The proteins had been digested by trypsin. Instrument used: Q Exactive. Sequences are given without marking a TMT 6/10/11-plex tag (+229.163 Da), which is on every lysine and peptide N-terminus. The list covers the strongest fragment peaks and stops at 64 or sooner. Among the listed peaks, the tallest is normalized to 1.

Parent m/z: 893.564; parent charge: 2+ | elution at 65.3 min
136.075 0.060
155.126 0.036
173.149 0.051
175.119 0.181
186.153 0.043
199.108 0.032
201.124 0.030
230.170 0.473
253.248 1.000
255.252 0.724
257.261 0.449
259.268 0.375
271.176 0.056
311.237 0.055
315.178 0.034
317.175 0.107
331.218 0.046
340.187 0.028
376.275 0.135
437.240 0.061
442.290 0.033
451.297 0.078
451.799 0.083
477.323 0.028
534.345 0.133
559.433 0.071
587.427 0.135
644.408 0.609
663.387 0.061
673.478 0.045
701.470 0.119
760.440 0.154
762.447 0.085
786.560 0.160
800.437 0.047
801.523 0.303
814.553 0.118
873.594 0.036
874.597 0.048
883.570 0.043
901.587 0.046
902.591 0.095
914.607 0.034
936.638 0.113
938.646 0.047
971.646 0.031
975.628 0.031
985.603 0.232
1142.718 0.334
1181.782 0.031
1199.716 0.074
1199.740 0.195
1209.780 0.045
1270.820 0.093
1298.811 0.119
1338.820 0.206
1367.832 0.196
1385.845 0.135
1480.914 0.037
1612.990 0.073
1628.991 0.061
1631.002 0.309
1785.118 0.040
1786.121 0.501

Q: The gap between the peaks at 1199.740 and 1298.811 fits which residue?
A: The observed gap, 99.071, agrees with the residue mass of valine (V), 99.068.

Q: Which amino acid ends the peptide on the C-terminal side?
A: R = arginine.

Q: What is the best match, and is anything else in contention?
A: KVDLLDGVSIIR
Assignment confidence: confident, 99%

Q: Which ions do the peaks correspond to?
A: y1 at 175.119, y6 at 644.408, y9 at 985.603, b1 at 587.427, b3 at 801.523, b4 at 914.607, b6 at 1142.718, b7 at 1199.740, b8 at 1298.811, b9 at 1385.845, y2-17 at 271.176, b9-18 at 1367.832, b10-18 at 1480.914, a1 at 559.433, a8 at 1270.820, p at 1786.121, intact tag at 230.170